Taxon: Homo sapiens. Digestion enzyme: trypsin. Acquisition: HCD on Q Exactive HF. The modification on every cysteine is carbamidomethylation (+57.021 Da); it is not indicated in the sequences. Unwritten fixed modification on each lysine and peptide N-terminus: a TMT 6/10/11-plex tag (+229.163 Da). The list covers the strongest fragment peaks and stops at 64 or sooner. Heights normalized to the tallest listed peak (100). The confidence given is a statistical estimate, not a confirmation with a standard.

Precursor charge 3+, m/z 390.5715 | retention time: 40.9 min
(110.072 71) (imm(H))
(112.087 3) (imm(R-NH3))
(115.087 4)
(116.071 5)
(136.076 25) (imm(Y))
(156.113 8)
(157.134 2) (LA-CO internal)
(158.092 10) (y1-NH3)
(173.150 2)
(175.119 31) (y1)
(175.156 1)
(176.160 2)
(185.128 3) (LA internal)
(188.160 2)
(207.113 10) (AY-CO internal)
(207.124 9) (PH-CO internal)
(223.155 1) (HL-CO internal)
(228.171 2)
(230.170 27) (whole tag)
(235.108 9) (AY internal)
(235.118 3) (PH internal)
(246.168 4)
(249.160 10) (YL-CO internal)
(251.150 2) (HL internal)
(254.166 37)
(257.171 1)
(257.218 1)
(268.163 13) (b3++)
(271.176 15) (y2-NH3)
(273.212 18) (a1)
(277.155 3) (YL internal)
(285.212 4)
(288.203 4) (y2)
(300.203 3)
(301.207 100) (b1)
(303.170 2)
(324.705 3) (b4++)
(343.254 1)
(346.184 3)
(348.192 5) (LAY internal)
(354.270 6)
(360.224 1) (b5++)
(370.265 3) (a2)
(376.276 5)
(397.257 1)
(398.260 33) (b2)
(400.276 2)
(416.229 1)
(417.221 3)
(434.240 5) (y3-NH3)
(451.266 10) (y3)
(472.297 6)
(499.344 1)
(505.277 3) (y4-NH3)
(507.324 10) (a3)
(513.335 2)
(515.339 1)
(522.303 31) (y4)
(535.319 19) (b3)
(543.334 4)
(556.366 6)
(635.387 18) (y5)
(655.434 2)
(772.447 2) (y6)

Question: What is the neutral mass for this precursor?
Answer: 1168.693 Da, calculated as (m/z − 1.00728) × 3.

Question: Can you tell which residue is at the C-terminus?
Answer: It is arginine (R).

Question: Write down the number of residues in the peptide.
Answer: 8 residues long.

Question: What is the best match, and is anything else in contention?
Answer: APHLAYLR
Match confidence: very high, 99%
Alternative assignments: none
Further peaks fit a co-eluting peptide: AVVGVVAGGGR, 3+, precursor 390.91. Ions: 346.18 y4, 400.28 b2, 417.22 y5, 499.34 b3, 556.37 b4, 655.43 b5